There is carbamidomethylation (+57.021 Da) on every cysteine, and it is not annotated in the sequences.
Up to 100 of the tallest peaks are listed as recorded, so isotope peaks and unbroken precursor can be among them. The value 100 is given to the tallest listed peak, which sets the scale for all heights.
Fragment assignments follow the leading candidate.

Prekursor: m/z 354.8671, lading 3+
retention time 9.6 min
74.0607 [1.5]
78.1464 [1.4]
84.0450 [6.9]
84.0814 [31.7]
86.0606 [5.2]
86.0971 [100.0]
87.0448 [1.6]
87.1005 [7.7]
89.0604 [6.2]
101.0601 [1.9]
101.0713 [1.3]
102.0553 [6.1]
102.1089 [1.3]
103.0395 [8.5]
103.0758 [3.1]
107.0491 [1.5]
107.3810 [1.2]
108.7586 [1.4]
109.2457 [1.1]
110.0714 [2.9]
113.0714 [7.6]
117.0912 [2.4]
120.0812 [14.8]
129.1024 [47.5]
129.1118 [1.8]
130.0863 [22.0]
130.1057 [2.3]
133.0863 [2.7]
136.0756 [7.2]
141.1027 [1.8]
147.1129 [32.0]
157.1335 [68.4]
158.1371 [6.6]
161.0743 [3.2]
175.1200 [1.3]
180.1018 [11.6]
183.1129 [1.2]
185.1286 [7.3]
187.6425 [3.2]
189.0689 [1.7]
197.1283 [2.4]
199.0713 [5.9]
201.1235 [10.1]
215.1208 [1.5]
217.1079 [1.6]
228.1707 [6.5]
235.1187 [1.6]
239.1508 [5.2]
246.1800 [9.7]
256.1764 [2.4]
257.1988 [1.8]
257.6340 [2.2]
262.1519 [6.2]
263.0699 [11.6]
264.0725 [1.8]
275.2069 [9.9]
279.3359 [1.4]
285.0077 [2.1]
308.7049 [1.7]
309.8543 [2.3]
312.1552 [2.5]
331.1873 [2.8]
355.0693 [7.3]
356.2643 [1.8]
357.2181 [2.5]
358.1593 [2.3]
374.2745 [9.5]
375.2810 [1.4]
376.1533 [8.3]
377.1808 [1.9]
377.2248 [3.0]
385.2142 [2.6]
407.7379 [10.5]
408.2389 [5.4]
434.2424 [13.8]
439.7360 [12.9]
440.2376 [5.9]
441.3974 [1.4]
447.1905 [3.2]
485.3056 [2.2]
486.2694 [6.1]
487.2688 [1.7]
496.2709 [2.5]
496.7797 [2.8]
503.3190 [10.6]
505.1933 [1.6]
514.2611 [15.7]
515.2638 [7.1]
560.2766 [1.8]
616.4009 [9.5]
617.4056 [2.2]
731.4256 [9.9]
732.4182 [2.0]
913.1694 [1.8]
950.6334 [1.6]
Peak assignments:
147.11: y1 +K
74.06: y1++
275.21: y2 +K
374.27: y3 +V
187.64: y3++
503.32: y4 +E
616.40: y5 +L
308.70: y5++
731.43: y6 +D
439.74: y7++ +M[+15.9949]
496.27: y8++ +L
331.19: y8+++
185.13: b2 +AL
447.19: b4 +M[+15.9949]D
560.28: b5 +L
129.10: y1-H2O
130.09: y1-NH3
257.20: y2-H2O
356.26: y3-H2O
485.31: y4-H2O
357.22: y6-H2O++
407.74: y7-CH4SO++
157.13: a2
228.17: internal-VK
263.07: internal-M[+15.9949]D
358.16: internal-DLE
376.15: internal-LM[+15.9949]D
505.19: internal-M[+15.9949]DLE
84.05: imm E-H2O
84.08: imm K-NH3
86.10: imm L/I
102.06: imm E
87.10: imm L/I 13C
130.11: y1-H2O 13C
158.14: a2 13C
264.07: internal-M[+15.9949]D 13C
375.28: y3 13C
408.24: y7-CH4SO++ 13C
440.24: y7++ 13C
617.41: y5 13C
Sequences that fit: {"ALM[+15.9949]DLEVKK": "95%"}
Calculated monoisotopic mass: 1061.5791 Da
Share of listed intensity explained: 69%
Bond coverage: 8 of 8
Source protein: ATP synthase subunit b (atpF, P56086)
Observed mass: 1061.579 Da
Residues whose order the peaks leave open: none

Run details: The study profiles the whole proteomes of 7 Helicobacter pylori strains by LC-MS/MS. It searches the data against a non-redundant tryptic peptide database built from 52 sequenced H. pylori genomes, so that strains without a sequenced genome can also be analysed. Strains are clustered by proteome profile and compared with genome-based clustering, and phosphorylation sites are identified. Experimental condition: organism: Helicobacter pylori. Protease used: trypsin.